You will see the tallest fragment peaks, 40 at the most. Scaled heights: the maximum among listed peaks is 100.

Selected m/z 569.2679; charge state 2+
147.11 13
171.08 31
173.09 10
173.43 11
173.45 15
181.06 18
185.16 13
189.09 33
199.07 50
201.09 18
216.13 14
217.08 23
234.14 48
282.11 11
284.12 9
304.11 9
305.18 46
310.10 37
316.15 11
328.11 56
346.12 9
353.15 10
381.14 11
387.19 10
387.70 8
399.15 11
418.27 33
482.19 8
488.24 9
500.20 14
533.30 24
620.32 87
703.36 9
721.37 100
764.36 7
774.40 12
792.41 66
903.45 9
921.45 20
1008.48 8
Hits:
#1 ESEATSDLASK, probability 99%
Molecular formula: C45H76N12O22
Calculated monoisotopic mass: 1136.5197 Da
Precursor mass error: +1.3 ppm
Bonds covered: 10 of 10
Species: Clostridioides difficile
Residues whose order the peaks leave open: none
Marked peaks:
y1	147.11
internal AT	173.09
a2	189.09
b2-H2O	199.07
internal EA	201.09
y2-H2O	216.13
b2	217.08
y2	234.14
internal TSD	304.11
y3	305.18
internal SDL	316.15
b3-H2O	328.11
b3	346.12
internal SDLA	387.19
y8-H2O++	387.70
y4	418.27
b5-H2O	500.20
y5	533.30
y6	620.32
y7-H2O	703.36
y7	721.37
y8-H2O	774.40
y8	792.41
y9-H2O	903.45
y9	921.45
y10	1008.48

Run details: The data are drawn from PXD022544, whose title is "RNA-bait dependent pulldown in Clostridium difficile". The biological source of the sample is Clostridioides difficile 630. Sample conditions: strain: 630; material: cell lysate; extract: RNA-bait pull-down eluate (streptavidin beads). Peptides were generated by digestion with trypsin. Fragment spectra were generated by HCD and measured on Orbitrap Fusion.